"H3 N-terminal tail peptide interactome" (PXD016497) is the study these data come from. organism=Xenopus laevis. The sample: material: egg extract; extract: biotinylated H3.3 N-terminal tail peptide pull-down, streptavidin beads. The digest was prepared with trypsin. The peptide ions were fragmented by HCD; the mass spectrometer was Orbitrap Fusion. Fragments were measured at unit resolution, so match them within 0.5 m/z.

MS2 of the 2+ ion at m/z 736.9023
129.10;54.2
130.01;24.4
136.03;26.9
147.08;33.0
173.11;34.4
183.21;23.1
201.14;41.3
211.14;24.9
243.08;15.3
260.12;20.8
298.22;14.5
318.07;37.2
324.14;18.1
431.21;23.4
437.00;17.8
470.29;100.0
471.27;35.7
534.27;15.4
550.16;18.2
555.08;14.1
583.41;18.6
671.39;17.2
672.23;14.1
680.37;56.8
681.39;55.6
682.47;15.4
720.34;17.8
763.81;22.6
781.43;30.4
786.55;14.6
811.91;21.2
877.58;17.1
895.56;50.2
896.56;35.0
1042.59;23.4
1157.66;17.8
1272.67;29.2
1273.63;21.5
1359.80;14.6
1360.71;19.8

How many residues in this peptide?
13 residues in total.

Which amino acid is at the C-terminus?
K, that is, lysine.

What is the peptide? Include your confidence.
LSDDFNTPLPLLK 99%

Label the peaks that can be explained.
mz,ion
129.10,y1-H2O
147.08,y1
173.11,a2
183.21,b2-H2O
201.14,b2
243.08,y2-NH3
260.12,y2
298.22,b3-H2O
431.21,b4
470.29,y4
471.27,y4 13C
550.16,a5
583.41,y5
671.39,y12-H2O^2+
680.37,y6
781.43,y7
877.58,y8-H2O
895.56,y8
896.56,y8 13C
1042.59,y9
1157.66,y10
1272.67,y11
1273.63,y11 13C
1359.80,y12

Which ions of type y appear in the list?
y1, y2, y4, y5, y6, y7, y8, y9, y10, y11 and y12.

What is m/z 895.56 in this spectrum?
That's y8 at m/z 895.56, in other words the last 8 residues (NTPLPLLK), charge 1+.